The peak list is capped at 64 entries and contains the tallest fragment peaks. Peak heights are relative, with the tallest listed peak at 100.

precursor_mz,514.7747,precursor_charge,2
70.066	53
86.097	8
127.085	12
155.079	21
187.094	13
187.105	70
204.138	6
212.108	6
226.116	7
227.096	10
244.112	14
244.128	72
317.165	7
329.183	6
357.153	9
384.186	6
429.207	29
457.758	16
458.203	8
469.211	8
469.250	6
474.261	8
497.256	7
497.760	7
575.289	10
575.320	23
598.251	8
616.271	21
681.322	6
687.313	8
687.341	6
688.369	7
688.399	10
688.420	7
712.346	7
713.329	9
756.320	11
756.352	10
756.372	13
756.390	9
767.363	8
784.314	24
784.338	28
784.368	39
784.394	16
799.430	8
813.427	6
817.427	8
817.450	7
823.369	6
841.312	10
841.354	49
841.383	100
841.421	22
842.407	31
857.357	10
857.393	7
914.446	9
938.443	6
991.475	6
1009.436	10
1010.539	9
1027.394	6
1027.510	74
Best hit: NPEITQQAK
Conf.: fairly confident, 90%
Modifications: none | Elemental formula: C43H73N13O16 | Share of listed intensity explained: 14% | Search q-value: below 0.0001 | Protein: NAD(P)-binding domain-containing protein (Lreu_1875, A5VMN8)
Peak assignments:
70.066	53 <immonium P>
86.097	8 <immonium L/I>
127.085	12 <?>
155.079	21 <?>
187.094	13 <?>
187.105	70 <?>
204.138	6 <?>
212.108	6 <b2>
226.116	7 <?>
227.096	10 <?>
244.112	14 <?>
244.128	72 <?>
317.165	7 <?>
329.183	6 <y3-NH3>
357.153	9 <?>
384.186	6 <?>
429.207	29 <?>
457.758	16 <y8 2+>
458.203	8 <?>
469.211	8 <?>
469.250	6 <?>
474.261	8 <y4>
497.256	7 <?>
497.760	7 <?>
575.289	10 <?>
575.320	23 <y5>
598.251	8 <?>
616.271	21 <?>
681.322	6 <?>
687.313	8 <?>
687.341	6 <?>
688.369	7 <?>
688.399	10 <y6>
688.420	7 <?>
712.346	7 <?>
713.329	9 <?>
756.320	11 <?>
756.352	10 <?>
756.372	13 <?>
756.390	9 <?>
767.363	8 <?>
784.314	24 <?>
784.338	28 <?>
784.368	39 <?>
784.394	16 <?>
799.430	8 <y7-H2O>
813.427	6 <?>
817.427	8 <?>
817.450	7 <y7>
823.369	6 <?>
841.312	10 <?>
841.354	49 <?>
841.383	100 <?>
841.421	22 <?>
842.407	31 <?>
857.357	10 <?>
857.393	7 <?>
914.446	9 <?>
938.443	6 <?>
991.475	6 <?>
1009.436	10 <?>
1010.539	9 <?>
1027.394	6 <?>
1027.510	74 <?>

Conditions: The sample: organism: Lactobacillus reuteri; strain: ATCC 23272; material: cell pellet; time: 60 h growth; medium: MRS broth, anaerobic. Digested with trypsin. The instrument used was TripleTOF 5600.